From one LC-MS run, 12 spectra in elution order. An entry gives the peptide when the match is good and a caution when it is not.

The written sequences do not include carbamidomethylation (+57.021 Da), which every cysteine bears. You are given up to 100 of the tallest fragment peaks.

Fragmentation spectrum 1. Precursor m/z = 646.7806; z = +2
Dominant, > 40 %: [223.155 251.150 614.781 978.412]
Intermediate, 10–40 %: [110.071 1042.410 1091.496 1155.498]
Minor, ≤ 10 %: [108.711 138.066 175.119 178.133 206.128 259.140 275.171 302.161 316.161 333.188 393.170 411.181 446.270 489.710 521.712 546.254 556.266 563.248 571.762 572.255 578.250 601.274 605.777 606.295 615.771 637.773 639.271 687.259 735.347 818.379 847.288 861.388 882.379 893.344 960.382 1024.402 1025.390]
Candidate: HLCM[Oxidation]ECLGTR, probability 99%
Chemical formula: C50H85N17O17S3; Explained intensity: 88%
Annotation:
110.071 → immonium H
175.119 → y_1
223.155 → a_2
251.150 → b_2
259.140 → y_2-NH3
316.161 → y_3-NH3
333.188 → y_3
393.170 → b_3-H2O
411.181 → b_3
446.270 → y_4
489.710 → y_8-CH4SO^2
521.712 → y_8^2
546.254 → y_9-CH4SO^2
578.250 → y_9^2
614.781 → prec-CH4SO^2
637.773 → prec-H2O^2
687.259 → b_5
735.347 → y_6
818.379 → y_7-CH4SO
847.288 → b_6
882.379 → y_7
978.412 → y_8-CH4SO
1024.402 → y_8-H2O
1025.390 → y_8-NH3
1042.410 → y_8
1091.496 → y_9-CH4SO
1155.498 → y_9

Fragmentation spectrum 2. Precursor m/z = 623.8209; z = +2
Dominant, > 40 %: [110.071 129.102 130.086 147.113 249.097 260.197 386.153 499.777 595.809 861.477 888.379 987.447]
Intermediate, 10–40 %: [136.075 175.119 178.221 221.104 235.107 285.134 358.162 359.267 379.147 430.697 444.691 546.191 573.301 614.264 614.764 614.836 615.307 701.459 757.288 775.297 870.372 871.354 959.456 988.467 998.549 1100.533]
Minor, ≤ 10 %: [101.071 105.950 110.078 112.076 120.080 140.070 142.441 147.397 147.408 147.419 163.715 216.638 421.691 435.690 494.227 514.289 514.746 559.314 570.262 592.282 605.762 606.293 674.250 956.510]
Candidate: unknown

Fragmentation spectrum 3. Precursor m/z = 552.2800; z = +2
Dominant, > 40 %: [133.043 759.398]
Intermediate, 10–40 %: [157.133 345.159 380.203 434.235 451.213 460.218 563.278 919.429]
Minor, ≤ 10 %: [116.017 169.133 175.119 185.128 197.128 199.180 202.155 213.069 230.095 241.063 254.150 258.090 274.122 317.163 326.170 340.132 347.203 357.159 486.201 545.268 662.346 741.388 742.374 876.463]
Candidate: ALCPVESATR, probability 99%
Chemical formula: C45H78N14O16S; Explained intensity: 96%
Annotation:
133.043 → immonium C(cam)
157.133 → a_2
169.133 → internal-PV-CO
175.119 → y_1
185.128 → b_2
197.128 → internal-PV
230.095 → internal-CP-CO
258.090 → internal-CP
274.122 → internal-LC
317.163 → a_3
326.170 → internal-PVE
345.159 → b_3
347.203 → y_3
357.159 → internal-CPV
380.203 → y_7^2
434.235 → y_4
451.213 → y_8-H2O^2
460.218 → y_8^2
486.201 → internal-CPVE
545.268 → y_5-H2O
563.278 → y_5
662.346 → y_6
741.388 → y_7-H2O
742.374 → y_7-NH3
759.398 → y_7
919.429 → y_8

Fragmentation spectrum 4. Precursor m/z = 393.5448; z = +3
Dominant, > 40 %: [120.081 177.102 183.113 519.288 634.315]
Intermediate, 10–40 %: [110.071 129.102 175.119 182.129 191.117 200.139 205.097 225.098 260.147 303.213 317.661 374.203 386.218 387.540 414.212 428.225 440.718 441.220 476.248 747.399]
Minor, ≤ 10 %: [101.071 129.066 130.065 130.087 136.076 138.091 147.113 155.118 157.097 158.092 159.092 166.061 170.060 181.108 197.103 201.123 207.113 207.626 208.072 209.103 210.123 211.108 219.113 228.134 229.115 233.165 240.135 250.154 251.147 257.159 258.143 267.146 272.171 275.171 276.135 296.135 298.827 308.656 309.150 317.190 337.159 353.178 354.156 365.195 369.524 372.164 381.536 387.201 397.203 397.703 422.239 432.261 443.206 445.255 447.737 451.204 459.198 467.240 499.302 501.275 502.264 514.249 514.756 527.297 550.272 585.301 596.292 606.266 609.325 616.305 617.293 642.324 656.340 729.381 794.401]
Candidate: QVGFIDSEKR, probability 99%
Chemical formula: C51H83N15O17; Explained intensity: 63%
Annotation:
101.071 → a_1
120.081 → immonium F
129.102 → internal-VG-CO
157.097 → internal-VG
158.092 → y_1-NH3
175.119 → y_1
177.102 → internal-GF-CO
200.139 → a_2
201.123 → internal-ID-CO
205.097 → internal-GF
207.626 → y_3-H2O^2
210.123 → b_2-H2O
211.108 → b_2-NH3
228.134 → b_2
229.115 → internal-ID
240.135 → internal-EK-H2O
257.159 → a_3
258.143 → internal-EK
260.147 → y_4^2
267.146 → b_3-H2O
298.827 → y_7^3
303.213 → y_2
308.656 → y_5-H2O^2
309.150 → y_5-NH3^2
317.661 → y_5^2
365.195 → y_6-H2O^2
374.203 → y_6^2
387.540 → prec-H2O^3
414.212 → b_4-H2O
447.737 → y_7^2
467.240 → y_8-H2O^2
476.248 → y_8^2
501.275 → y_4-H2O
502.264 → y_4-NH3
519.288 → y_4
527.297 → b_5-H2O
616.305 → y_5-H2O
617.293 → y_5-NH3
634.315 → y_5
642.324 → b_6-H2O
747.399 → y_6

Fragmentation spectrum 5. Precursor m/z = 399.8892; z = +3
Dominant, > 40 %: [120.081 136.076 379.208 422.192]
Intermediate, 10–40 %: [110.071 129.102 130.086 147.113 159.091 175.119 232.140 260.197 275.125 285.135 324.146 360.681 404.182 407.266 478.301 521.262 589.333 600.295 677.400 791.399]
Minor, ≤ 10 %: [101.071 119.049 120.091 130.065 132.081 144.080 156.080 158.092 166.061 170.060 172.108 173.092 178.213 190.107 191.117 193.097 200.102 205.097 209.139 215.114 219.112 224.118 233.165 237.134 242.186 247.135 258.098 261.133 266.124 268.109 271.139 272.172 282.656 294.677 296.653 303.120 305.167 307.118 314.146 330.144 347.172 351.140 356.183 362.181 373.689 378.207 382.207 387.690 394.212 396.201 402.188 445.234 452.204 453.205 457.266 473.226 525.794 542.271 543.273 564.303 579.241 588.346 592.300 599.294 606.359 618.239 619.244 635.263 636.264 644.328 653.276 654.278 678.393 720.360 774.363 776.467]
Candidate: FHHVAQAFLK, probability 99%
Chemical formula: C58H84N16O12; Explained intensity: 52%
Annotation:
101.071 → immonium Q
110.071 → immonium H
120.081 → immonium F
129.102 → y_1-H2O
130.086 → y_1-NH3
147.113 → y_1
172.108 → internal-AQ-CO
191.117 → internal-AF-CO
200.102 → internal-AQ
209.139 → internal-HV-CO
219.112 → internal-AF
237.134 → internal-HV
242.186 → y_2-H2O
260.197 → y_2
261.133 → b_4^2
271.139 → internal-AQA
275.125 → internal-HH
285.135 → b_2
296.653 → b_5^2
347.172 → internal-QAF
360.681 → b_6^2
387.690 → b_7-NH3^2
394.212 → prec-NH3^3
396.201 → b_7^2
404.182 → b_3-H2O
407.266 → y_3
422.192 → b_3
445.234 → internal-HHVA
457.266 → y_8^2
478.301 → y_4
521.262 → b_4
525.794 → y_9^2
564.303 → a_5
589.333 → y_5-NH3
592.300 → b_5
606.359 → y_5
677.400 → y_6
678.393 → y_6 iso1
720.360 → b_6
774.363 → b_7-NH3
776.467 → y_7
791.399 → b_7
Likely also present: WHQGSGYFGR (3+), giving y_1 175.119, y_2 232.140, b_2 324.146, y_3 379.208, b_3 452.204, y_4 542.271, y_5 599.294, b_6 653.276

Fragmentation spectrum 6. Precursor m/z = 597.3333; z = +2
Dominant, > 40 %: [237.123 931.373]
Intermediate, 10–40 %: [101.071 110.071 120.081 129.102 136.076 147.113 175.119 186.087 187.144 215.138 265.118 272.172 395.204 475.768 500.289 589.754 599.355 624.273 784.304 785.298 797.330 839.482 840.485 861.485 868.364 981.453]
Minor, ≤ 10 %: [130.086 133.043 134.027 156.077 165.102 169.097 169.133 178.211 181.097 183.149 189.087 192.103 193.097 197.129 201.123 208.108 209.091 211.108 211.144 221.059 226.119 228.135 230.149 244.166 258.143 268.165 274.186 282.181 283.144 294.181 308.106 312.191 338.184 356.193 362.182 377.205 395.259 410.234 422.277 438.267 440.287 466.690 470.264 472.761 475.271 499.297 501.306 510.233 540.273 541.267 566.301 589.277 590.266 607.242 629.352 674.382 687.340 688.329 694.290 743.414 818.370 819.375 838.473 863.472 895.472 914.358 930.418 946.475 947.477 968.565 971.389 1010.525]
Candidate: none found

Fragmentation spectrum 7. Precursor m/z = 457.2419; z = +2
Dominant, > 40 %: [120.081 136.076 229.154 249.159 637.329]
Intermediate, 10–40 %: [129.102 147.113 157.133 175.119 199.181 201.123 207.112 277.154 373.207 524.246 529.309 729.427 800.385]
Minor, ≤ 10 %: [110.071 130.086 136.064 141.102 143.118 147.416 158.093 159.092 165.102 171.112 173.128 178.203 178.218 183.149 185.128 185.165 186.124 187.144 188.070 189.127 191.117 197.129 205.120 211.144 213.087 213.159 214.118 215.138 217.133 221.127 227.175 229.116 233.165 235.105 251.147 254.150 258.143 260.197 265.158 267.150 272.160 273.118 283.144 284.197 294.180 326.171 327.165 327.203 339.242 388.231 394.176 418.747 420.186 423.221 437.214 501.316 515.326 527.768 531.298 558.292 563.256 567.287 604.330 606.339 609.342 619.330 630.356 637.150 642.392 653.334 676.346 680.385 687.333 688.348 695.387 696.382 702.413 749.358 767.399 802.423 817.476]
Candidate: unassigned

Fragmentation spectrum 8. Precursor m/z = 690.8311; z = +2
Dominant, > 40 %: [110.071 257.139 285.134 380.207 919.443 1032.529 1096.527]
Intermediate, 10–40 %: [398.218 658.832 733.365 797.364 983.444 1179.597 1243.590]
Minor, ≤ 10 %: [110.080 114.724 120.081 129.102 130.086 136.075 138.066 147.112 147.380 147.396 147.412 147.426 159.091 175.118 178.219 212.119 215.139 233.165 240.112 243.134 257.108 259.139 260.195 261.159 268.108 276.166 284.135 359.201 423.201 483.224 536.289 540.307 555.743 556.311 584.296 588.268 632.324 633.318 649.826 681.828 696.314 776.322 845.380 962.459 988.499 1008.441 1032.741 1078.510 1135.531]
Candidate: HFLWTCLM[Oxidation]TR, probability 99%
Chemical formula: C62H93N17O15S2; Explained intensity: 91%
Annotation:
110.071 → immonium H
120.081 → immonium F
159.091 → immonium W
175.118 → y_1
233.165 → internal-FL-CO
257.139 → a_2
259.139 → y_2-NH3
261.159 → internal-FL
276.166 → y_2
285.134 → b_2
359.201 → y_3-CH4SO
380.207 → b_3-H2O
398.218 → b_3
423.201 → y_3
483.224 → y_7-H2O^2
536.289 → y_4
584.296 → b_4
632.324 → y_5-CH4SO
633.318 → y_5-CH4SO iso1
658.832 → prec-CH4SO^2
681.828 → prec-H2O^2
696.314 → y_5
733.365 → y_6-CH4SO
797.364 → y_6
845.380 → b_6
919.443 → y_7-CH4SO
983.444 → y_7
1032.529 → y_8-CH4SO
1078.510 → y_8-H2O
1096.527 → y_8
1179.597 → y_9-CH4SO
1243.590 → y_9

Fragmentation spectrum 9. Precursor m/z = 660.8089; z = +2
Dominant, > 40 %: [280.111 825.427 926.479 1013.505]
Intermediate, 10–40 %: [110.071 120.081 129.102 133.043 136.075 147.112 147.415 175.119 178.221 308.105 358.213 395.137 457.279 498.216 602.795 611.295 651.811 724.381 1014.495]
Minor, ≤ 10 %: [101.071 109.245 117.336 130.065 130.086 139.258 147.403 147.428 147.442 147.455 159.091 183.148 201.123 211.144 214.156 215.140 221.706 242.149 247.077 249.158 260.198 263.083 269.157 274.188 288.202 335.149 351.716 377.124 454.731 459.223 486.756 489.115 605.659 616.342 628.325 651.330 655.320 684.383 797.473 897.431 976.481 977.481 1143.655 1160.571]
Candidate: CFSTTLLYCR, probability 99%
Chemical formula: C57H89N15O17S2; Explained intensity: 62%
Annotation:
120.081 → immonium F
133.043 → a_1
136.075 → immonium Y
175.119 → y_1
215.140 → internal-TL
280.111 → a_2
308.105 → b_2
335.149 → y_2
377.124 → b_3-H2O
395.137 → b_3
454.731 → y_7-H2O^2
498.216 → y_3
611.295 → y_4
724.381 → y_5
825.427 → y_6
926.479 → y_7
1013.505 → y_8
1014.495 → y_8 iso1
1160.571 → y_9

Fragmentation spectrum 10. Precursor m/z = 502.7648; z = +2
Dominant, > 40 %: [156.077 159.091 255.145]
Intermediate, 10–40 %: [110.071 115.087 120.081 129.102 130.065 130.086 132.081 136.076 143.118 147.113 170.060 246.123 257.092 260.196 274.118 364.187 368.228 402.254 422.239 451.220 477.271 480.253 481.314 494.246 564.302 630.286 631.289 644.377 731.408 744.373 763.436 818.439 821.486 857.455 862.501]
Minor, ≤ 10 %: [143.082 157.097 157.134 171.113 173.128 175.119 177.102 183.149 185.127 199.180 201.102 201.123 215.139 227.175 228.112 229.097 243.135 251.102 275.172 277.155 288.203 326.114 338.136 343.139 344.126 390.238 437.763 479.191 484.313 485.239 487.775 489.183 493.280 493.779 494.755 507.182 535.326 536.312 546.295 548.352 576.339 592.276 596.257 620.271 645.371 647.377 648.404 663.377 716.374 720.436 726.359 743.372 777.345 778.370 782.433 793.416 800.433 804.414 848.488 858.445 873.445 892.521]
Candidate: none found

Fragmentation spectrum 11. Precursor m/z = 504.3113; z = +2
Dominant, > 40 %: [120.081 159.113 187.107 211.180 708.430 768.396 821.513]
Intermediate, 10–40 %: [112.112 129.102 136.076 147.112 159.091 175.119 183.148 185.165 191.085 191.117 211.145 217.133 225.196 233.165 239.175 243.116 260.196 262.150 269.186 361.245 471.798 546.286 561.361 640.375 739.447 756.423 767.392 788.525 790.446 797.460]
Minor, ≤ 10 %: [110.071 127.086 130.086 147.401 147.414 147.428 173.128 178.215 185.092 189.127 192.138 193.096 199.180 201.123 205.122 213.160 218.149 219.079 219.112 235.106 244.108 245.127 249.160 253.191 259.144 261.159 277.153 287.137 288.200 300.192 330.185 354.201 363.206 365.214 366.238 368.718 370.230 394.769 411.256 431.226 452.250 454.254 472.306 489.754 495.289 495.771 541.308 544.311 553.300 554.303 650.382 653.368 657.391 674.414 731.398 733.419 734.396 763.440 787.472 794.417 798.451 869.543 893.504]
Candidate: no reliable match

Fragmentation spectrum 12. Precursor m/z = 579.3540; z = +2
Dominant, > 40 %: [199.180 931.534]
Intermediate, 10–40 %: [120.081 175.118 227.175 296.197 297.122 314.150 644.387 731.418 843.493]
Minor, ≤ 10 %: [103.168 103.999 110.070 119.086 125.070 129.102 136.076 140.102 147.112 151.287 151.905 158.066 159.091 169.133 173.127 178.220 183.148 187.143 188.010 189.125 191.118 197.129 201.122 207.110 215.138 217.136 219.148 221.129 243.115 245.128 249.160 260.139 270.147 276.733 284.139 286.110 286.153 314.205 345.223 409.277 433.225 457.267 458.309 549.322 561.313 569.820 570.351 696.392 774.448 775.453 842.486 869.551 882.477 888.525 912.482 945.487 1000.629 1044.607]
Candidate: unidentified

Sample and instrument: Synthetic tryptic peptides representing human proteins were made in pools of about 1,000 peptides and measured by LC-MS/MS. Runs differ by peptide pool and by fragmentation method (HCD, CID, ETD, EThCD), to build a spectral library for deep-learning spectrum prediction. Sample details: run type: standard; material: synthetic tryptic peptide pool. Mass spectrometer: Orbitrap Fusion ETD. Fragmentation method: HCD. These are synthetic peptides, not a digest.